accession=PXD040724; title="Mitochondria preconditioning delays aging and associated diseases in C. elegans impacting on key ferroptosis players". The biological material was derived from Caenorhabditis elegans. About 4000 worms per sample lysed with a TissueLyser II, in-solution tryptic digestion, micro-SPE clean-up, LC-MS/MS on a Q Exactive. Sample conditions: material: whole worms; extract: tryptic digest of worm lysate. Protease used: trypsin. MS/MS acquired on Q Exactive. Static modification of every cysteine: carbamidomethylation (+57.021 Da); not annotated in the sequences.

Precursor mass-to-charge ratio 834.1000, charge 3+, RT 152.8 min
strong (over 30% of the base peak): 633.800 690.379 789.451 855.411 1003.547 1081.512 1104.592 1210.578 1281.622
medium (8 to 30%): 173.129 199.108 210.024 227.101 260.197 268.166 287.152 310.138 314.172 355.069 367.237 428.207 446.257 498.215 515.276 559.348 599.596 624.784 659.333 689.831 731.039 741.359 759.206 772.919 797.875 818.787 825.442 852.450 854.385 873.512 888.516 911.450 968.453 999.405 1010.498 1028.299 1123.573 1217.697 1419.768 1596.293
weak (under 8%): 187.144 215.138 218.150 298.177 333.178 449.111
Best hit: FRPNPENPETTLTDVVMLADLK (confident, 99%)
Chemical formula: C110H178N28O36S
Share of listed intensity explained: 60%
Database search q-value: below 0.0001
Stretches of unproven order: F1-N4, P5-E6, P8-E9, A19-D20, L21-K22
Peak annotations: {"260.197": "y2", "446.257": "y4", "559.348": "y5", "690.379": "y6", "789.451": "y7", "888.516": "y8", "1003.547": "y9", "1104.592": "y10", "1217.697": "y11", "1419.768": "y13", "515.276": "b4", "741.359": "b6", "855.411": "b7", "428.207": "b7++", "1081.512": "b9", "287.152": "b2-NH3", "633.800": "b11-NH3++", "689.831": "b12-H2O++", "797.875": "b14-H2O++", "187.144": "internal-TL-CO", "199.108": "internal-PE-CO", "215.138": "internal-TL", "227.101": "internal-PE", "314.172": "internal-DVV"}